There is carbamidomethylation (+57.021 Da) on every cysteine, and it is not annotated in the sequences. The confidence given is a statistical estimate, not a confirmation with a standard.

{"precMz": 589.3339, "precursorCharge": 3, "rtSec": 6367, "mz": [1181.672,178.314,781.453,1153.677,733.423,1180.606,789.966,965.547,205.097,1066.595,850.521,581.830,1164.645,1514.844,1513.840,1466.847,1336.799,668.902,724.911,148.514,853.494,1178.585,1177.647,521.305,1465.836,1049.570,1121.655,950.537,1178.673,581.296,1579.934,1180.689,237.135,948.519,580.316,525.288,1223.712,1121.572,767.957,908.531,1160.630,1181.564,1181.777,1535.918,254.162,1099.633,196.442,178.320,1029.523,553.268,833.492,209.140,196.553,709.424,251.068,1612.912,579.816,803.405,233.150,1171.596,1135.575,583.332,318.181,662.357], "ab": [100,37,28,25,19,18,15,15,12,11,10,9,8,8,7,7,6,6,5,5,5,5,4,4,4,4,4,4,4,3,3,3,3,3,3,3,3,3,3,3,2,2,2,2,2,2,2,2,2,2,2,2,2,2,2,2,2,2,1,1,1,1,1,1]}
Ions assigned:
* 781.453 = b14++
* 733.423 = c13++
* 789.966 = c14++
* 205.097 = y1+
* 1514.844 = z13+H+
* 1513.840 = z13+
* 1466.847 = c13+ isotope
* 1336.799 = c12+
* 668.902 = c12++
* 724.911 = b13++
* 1465.836 = c13+
* 1121.655 = c10-H+
* 237.135 = b2+
* 1223.712 = c11+
* 908.531 = c8+
* 254.162 = c2+
* 209.140 = a2+
* 1612.912 = z14+
* 583.332 = precursor-H2O+++
* 318.181 = y2+
Suggested sequence: HVKSLPTQTITIELW - secure, 99%
Calculated mass: 1764.9774 Da | Organism: Homo sapiens | Measured neutral mass: 1764.980 Da | Residues whose order the peaks leave open: K3-Q8, T9-T11

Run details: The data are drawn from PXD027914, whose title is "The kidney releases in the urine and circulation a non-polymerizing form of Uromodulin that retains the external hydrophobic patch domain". organism=Homo sapiens. Experimental condition: method: Orbitrap Fusion Lumos, chymotrypsin digest, EThcD. Peptides were generated by digestion with chymotrypsin. Method used for fragmentation: EThcD.